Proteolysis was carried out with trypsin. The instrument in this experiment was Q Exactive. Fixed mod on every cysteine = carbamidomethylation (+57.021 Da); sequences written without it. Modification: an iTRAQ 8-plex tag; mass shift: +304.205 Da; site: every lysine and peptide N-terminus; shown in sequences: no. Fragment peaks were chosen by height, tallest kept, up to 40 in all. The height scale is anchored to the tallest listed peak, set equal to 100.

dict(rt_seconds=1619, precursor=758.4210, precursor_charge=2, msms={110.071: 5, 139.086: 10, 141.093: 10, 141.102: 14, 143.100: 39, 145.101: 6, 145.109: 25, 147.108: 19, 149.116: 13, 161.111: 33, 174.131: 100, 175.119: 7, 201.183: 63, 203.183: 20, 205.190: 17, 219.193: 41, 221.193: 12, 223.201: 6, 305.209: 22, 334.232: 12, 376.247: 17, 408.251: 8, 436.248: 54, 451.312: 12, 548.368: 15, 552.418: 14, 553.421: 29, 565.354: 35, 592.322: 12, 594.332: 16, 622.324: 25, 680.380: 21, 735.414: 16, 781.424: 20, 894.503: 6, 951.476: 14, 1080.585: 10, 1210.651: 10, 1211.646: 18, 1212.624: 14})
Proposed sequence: MWITN(+0.98)GGK, probability 0.90
PTMs: deamidation on N5; Chemical formula: C54[13C]14H110N16[15N]2O18S; Backbone bonds with an ion: 6 of 7; Stretches of unproven order: none
Annotation: y1 451.312, y3 565.354, y4 680.380, y5 781.424, y6 894.503, y7 1080.585, b1 436.248, b2 622.324, b3 735.414, b5 951.476, a1 408.251, a2 594.332, cleaved tag 305.209